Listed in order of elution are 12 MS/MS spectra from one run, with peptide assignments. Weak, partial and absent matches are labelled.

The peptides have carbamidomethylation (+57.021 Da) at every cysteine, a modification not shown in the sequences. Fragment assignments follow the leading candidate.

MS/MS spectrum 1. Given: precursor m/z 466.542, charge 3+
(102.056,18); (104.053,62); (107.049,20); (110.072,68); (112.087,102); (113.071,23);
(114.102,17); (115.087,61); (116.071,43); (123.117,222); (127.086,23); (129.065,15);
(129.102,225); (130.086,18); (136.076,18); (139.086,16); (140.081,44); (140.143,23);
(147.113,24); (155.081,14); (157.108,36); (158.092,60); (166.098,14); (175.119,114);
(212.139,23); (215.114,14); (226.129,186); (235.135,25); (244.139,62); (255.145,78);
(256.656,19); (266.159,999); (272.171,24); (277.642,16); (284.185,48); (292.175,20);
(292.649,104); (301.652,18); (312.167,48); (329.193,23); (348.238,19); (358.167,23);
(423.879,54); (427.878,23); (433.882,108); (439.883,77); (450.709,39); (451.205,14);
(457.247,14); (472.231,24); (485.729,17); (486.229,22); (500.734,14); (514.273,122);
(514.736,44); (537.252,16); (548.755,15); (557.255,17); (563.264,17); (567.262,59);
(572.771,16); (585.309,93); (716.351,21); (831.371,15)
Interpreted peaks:
ion	m/z
imm M	104.05
imm R-NH3	112.09
y1-H2O	157.11
y1-NH3	158.09
y1	175.12
b2-H2O	226.13
b4-H3PO4++	235.14
b2	244.14
y2-NH3	255.15
y2	272.17
b5-H3PO4++	292.65
y3-NH3	312.17
y3	329.19
b6-H3PO4++	358.17
prec-H3PO4+++	433.88
b9-H3PO4++	450.71
y5	457.25
y10-NH3++	485.73
b10-H3PO4++	486.23
y6	514.27
b11-H3PO4++	514.74
b12-H3PO4++	563.26
y7	585.31
y8	716.35
y9	831.37
Best match: RSS[Phospho]RDMAGGAGPR - 70% or RS[Phospho]SRDMAGGAGPR - 30%
Positional isomers that this scan does not fully resolve.

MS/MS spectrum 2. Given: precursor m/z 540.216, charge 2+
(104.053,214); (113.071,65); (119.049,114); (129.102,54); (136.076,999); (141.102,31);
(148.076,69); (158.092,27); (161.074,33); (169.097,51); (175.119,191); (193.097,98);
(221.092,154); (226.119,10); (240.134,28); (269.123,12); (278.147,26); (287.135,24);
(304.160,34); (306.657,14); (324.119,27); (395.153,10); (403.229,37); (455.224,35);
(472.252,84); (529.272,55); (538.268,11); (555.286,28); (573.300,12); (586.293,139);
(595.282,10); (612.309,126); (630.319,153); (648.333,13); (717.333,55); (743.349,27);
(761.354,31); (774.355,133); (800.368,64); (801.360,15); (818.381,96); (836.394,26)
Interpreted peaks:
ion	m/z
imm M	104.05
imm Y	136.08
y1-NH3	158.09
y1	175.12
a2	193.10
b2	221.09
y2-NH3	287.14
y2	304.16
y3	403.23
y4-H3PO4	472.25
y5-H3PO4	573.30
y6-H3PO4	630.32
y7-H3PO4	761.35
y8-H3PO4	818.38
Best match: YGMGTS[Phospho]VER - 90% or YGMGT[Phospho]SVER - 5%
Positional isomers that this scan does not fully resolve.

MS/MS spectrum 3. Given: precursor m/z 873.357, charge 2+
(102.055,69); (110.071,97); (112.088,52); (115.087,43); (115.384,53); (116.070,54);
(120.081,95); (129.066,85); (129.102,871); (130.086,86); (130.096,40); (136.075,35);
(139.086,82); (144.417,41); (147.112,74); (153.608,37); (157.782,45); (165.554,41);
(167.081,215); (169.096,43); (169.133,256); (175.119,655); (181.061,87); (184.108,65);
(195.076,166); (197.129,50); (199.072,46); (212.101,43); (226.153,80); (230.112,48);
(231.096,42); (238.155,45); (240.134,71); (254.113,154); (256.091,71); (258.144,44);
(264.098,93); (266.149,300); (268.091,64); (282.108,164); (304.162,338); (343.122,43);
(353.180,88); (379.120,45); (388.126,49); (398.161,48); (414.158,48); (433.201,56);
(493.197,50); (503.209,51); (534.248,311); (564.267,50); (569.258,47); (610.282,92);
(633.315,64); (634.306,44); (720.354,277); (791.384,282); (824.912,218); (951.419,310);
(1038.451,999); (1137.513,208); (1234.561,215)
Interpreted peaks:
ion	m/z
imm E	102.06
imm R-NH3	112.09
b2	129.07
int PV-CO	169.13
y1	175.12
int PV	197.13
b3-H2O	212.10
b3	230.11
int TE	231.10
int ASV-H2O	240.13
int ASV	258.14
y2	304.16
b5-H3PO4	414.16
y3	433.20
y4	534.25
y10++	569.26
b7-H3PO4	610.28
y5	633.32
y6	720.35
y7	791.38
y8	951.42
y9	1038.45
y10	1137.51
y11	1234.56
Best match: AGTDS[Phospho]PVSCASVTEER - 95%

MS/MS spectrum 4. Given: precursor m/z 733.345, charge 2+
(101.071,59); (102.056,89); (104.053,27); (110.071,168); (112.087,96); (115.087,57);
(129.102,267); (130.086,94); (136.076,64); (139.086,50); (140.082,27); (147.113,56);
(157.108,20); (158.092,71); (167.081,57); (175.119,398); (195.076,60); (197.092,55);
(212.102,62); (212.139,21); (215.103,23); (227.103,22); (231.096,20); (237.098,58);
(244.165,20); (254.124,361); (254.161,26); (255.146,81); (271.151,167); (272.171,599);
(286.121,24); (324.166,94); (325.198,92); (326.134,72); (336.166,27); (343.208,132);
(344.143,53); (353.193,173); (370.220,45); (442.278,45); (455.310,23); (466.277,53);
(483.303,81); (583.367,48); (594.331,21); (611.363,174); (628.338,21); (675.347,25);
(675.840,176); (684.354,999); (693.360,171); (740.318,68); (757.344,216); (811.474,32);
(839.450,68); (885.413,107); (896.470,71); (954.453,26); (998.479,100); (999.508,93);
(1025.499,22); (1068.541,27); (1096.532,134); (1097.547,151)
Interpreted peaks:
ion	m/z
imm Q	101.07
imm M	104.05
imm R-NH3	112.09
y1-H2O	157.11
y1-NH3	158.09
y1	175.12
b2-NH3	254.12
y2-H2O	254.16
y2-NH3	255.15
b2	271.15
y2	272.17
int PMG	286.12
b3-NH3	353.19
b3	370.22
a4	455.31
b4-NH3	466.28
b4	483.30
a5	583.37
b5-NH3	594.33
b5	611.36
prec-H3PO4++	684.35
y7-H3PO4	757.34
b7	839.45
y8-H3PO4	885.41
b8	896.47
b10-H3PO4	1096.53
Best match: NRVIQPMGMS[Phospho]PR - 99%

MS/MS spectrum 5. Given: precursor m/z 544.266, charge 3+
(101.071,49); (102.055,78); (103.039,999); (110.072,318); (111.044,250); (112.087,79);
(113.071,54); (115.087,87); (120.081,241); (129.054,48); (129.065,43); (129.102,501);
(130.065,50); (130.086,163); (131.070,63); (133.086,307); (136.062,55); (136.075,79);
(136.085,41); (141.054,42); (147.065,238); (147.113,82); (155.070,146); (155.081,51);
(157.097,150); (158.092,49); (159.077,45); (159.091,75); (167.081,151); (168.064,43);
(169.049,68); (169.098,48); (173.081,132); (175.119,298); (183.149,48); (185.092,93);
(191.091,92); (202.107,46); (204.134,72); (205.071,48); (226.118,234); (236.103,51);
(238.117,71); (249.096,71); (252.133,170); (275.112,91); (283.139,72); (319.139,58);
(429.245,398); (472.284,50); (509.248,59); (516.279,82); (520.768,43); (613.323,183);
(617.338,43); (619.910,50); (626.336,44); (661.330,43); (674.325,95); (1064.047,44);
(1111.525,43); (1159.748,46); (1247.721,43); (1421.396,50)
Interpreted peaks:
ion	m/z
a2	101.07
b2	129.07
y1-H2O	129.10
y1-NH3	130.09
y1	147.11
y2	204.13
b3	226.12
y4	429.25
y5	516.28
y6	613.32
Best match: GAPSS[Phospho]PATGVLPSPQGK - 60% or GAPSSPAT[Phospho]GVLPSPQGK - 15% or GAPS[Phospho]SPATGVLPSPQGK - 15%
Positional isomers that this scan does not fully resolve.

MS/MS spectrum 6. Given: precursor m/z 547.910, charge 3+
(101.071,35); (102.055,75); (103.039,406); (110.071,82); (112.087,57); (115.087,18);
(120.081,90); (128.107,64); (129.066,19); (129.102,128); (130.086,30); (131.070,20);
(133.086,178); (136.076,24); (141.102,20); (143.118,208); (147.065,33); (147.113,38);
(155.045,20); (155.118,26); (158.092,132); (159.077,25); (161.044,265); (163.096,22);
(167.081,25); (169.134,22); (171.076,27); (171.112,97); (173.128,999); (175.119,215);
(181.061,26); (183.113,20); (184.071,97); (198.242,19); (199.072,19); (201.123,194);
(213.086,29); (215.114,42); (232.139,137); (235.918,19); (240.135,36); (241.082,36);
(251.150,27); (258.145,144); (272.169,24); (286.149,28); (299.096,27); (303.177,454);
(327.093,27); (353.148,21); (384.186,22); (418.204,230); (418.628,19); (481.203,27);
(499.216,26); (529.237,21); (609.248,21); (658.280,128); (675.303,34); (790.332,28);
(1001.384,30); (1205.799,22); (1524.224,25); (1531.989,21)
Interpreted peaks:
ion	m/z
imm Q	101.07
imm E	102.06
imm R-NH3	112.09
int AG	129.07
int LG-CO	143.12
y1-NH3	158.09
int LG	171.11
a2	173.13
y1	175.12
b2-H2O	183.11
b2	201.12
y2-NH3	215.11
y2	232.14
b3-H2O	240.14
b3	258.15
y3-NH3	286.15
y3	303.18
y4	418.20
y14+++	481.20
y5-H2O	529.24
y6-NH3	658.28
y6	675.30
y7	790.33
Best match: SLGLSLS[Phospho]GGDQEDAGR - 65% or SLGLS[Phospho]LSGGDQEDAGR - 30%
Positional isomers that this scan does not fully resolve.

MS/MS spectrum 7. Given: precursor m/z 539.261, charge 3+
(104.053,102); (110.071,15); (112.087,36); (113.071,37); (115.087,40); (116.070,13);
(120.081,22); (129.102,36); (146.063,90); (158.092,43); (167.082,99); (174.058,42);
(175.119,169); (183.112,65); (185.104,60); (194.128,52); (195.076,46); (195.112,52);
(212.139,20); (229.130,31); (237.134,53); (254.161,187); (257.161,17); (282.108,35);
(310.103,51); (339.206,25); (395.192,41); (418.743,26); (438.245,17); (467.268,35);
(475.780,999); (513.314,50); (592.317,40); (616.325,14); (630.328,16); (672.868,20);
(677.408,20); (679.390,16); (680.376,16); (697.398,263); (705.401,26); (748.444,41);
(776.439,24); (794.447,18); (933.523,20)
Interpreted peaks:
ion	m/z
imm M	104.05
imm R-NH3	112.09
a1	146.06
y1-NH3	158.09
b1	174.06
y1	175.12
y2-NH3	229.13
int PR	254.16
y5++	257.16
y8-NH3++	418.74
int PRPS	438.25
y9-NH3++	467.27
y9++	475.78
y5	513.31
int PRPSPG	592.32
y12-H3PO4++	616.33
y13-H3PO4++	672.87
y7-H2O	679.39
y7-NH3	680.38
y7	697.40
y9-NH3	933.52
Best match: [Acetyl]-MIS[Phospho]PDPRPSPGLAR - 90%

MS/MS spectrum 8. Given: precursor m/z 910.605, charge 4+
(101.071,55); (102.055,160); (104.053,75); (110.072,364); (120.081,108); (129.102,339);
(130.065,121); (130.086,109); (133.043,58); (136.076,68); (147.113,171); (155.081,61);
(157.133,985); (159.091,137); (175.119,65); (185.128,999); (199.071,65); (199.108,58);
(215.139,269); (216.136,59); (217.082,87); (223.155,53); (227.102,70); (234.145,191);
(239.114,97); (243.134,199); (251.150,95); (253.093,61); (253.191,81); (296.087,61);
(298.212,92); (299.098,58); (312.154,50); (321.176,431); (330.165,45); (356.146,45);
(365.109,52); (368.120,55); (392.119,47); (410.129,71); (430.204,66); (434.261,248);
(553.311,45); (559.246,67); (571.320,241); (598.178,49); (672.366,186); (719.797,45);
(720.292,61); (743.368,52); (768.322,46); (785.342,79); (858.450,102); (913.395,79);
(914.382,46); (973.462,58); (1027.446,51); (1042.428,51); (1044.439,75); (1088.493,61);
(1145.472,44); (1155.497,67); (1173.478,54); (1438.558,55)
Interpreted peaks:
ion	m/z
imm Q	101.07
imm E	102.06
imm M	104.05
imm H	110.07
y1-H2O	129.10
y1-NH3	130.09
imm C(cam)	133.04
y1	147.11
a2	157.13
imm W	159.09
b2	185.13
int ES-H2O	199.07
int PE-CO	199.11
int LE-CO	215.14
y2-H2O	216.14
int ES	217.08
int HL-CO	223.16
int PE	227.10
y2	234.15
int TH	239.11
int LE	243.13
int HL	251.15
b3	298.21
y3	321.18
int PEE	356.15
int LES[Phospho]-H2O	392.12
int LES[Phospho]	410.13
y4	434.26
y5-H2O	553.31
y5	571.32
y6	672.37
y7	858.45
y9	1088.49
Best match: IALES[Phospho]EGRPEEQMESDNCS[Phospho]GGDDDWTHLSSK - 35% or IALES[Phospho]EGRPEEQMES[Phospho]DNCSGGDDDWTHLSSK - 30% or IALESEGRPEEQMES[Phospho]DNCS[Phospho]GGDDDWTHLSSK - 25%
Positional isomers that this scan does not fully resolve.

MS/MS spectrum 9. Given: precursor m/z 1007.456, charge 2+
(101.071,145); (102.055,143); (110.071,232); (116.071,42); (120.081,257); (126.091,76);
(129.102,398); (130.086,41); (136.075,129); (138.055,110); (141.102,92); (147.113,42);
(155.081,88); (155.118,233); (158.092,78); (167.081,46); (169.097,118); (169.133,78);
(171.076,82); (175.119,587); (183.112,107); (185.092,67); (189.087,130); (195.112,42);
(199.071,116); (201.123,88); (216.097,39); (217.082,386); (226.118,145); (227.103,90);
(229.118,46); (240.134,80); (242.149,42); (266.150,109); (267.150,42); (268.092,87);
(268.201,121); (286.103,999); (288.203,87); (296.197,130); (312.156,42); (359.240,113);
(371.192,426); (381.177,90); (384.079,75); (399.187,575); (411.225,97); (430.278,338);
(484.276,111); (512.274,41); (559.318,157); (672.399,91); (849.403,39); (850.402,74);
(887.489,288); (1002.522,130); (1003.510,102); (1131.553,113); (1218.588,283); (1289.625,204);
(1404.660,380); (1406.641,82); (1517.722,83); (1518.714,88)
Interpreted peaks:
ion	m/z
imm Q	101.07
imm E	102.06
y1-NH3	158.09
y1	175.12
a2	189.09
b2-H2O	199.07
int ID-CO	201.12
int SQ	216.10
b2	217.08
int ID	229.12
int QL	242.15
b3-H3PO4	286.10
y2	288.20
y3	359.24
int QLE	371.19
b3	384.08
b4-H3PO4	399.19
y4	430.28
b5-H3PO4	512.27
y5	559.32
y6	672.40
y8	887.49
y9	1002.52
y10	1131.55
y11	1218.59
y12	1289.63
y13	1404.66
y14	1517.72
y14 iso1	1518.71
Best match: SES[Phospho]LIDASEDSQLEAAIR - 90% or S[Phospho]ESLIDASEDSQLEAAIR - 5%
Positional isomers that this scan does not fully resolve.

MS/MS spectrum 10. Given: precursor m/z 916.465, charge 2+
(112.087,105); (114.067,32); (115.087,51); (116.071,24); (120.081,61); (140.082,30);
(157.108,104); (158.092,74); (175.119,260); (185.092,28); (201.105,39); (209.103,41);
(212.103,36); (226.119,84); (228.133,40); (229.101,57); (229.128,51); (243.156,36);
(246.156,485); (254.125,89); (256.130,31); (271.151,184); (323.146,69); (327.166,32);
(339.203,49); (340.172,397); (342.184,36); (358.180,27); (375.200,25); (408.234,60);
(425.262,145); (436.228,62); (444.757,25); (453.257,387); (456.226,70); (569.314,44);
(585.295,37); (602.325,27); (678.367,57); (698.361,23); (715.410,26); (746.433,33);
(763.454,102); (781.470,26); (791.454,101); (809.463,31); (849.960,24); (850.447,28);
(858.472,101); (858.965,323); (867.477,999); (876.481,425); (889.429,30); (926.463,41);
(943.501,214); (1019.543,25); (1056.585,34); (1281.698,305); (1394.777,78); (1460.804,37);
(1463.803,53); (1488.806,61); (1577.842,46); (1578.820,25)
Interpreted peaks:
ion	m/z
imm R-NH3	112.09
y1-H2O	157.11
y1-NH3	158.09
y1	175.12
int PM-CO	201.11
int PQ	226.12
int LN	228.13
int PM	229.10
y2-NH3	229.13
a2	243.16
y2	246.16
b2-NH3	254.13
b2	271.15
int LPQ	339.20
b3-H3PO4	340.17
int IPM	342.18
y3	375.20
b8-H3PO4++	444.76
b4-H3PO4	453.26
int PMLN	456.23
int PMLNL	569.31
y5-NH3	585.30
y5	602.33
b6-H3PO4	678.37
y6	715.41
b7-H3PO4	791.45
prec-H3PO4++	867.48
b7	889.43
y8	943.50
b9-H3PO4	1019.54
y9	1056.59
y11	1281.70
y12	1394.78
y13-H3PO4	1463.80
b13-H3PO4	1488.81
y14-H3PO4	1577.84
Best match: RNS[Phospho]LPQIPMLNLEAR - 99%

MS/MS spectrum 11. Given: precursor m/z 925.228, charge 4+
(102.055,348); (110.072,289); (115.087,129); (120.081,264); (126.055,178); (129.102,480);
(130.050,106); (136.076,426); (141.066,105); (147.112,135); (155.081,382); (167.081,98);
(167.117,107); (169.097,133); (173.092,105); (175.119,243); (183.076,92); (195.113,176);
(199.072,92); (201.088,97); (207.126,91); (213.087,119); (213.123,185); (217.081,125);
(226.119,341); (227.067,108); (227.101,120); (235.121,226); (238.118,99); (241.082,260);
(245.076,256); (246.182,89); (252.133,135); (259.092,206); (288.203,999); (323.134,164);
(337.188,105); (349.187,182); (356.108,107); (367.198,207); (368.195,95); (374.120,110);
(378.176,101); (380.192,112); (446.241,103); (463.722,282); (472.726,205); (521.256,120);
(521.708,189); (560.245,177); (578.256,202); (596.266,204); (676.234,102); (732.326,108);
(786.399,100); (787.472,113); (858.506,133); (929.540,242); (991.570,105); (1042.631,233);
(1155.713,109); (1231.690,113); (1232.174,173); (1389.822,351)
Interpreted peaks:
ion	m/z
a1	102.06
imm H	110.07
a2	173.09
y1	175.12
b2-H2O	183.08
b2	201.09
int PGA	226.12
int PGP	252.13
y2	288.20
int PPAA	337.19
int PGPP	349.19
int PGAAA	368.20
int PGPGA	380.19
int PGPPP	446.24
b7-H3PO4	596.27
b7-H2O	676.23
y7	787.47
y8	858.51
y9	929.54
y21++	991.57
y10	1042.63
y11	1155.71
y27++	1231.69
y13	1389.82
Best match: EAAS[Phospho]PGTPGPPPPPPAASGPGPGAAAAPHLLAASILADLR - 75% or EAASPGT[Phospho]PGPPPPPPAASGPGPGAAAAPHLLAASILADLR - 15%
Positional isomers that this scan does not fully resolve.

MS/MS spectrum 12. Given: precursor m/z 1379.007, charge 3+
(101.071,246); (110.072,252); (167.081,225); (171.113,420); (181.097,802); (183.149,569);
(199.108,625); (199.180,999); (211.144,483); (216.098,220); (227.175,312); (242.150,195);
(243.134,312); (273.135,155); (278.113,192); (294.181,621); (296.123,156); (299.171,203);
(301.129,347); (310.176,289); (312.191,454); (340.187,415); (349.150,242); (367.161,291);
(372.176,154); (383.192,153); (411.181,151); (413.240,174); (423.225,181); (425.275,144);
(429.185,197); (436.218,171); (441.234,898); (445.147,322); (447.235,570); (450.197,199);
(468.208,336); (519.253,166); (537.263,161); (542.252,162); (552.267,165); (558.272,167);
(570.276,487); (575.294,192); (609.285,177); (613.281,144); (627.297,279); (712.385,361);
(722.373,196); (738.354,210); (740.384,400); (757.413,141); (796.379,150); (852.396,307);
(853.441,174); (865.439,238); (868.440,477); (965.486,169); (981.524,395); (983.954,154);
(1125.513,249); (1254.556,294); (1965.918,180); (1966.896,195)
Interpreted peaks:
ion	m/z
imm Q	101.07
imm H	110.07
a2	199.18
b2	227.18
int IPT-H2O	294.18
int GLQ	299.17
y2	310.18
int IPT	312.19
int PLE	340.19
int LEE	372.18
b4	425.28
int YQH	429.19
int PTLE	441.23
y3	447.24
int LNYQ	519.25
y4-NH3	558.27
int PTLEE	570.28
y4	575.29
int PLESDA	613.28
int PTLEEG	627.30
y5	738.35
y6	852.40
y7	965.49
y8	1125.51
y9	1254.56
Best match: IIPTLEEGLQLPS[Phospho]PTATSQLPLESDAVECLNYQHYK - 65% or IIPTLEEGLQLPSPTATS[Phospho]QLPLESDAVECLNYQHYK - 10% or IIPTLEEGLQLPSPT[Phospho]ATSQLPLESDAVECLNYQHYK - 5%
Positional isomers that this scan does not fully resolve.

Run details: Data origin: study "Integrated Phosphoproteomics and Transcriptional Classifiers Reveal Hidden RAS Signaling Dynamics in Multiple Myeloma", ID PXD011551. The sample originates from Homo sapiens. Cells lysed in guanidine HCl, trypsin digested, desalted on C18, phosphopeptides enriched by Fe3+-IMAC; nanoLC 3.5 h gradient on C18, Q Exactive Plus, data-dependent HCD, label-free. Experimental condition: health: multiple myeloma; strain: MM.1S; extract: phosphopeptide enrichment (Fe3+-IMAC). The digestion used trypsin. Fragmentation was carried out by HCD, with Q Exactive Plus as the instrument.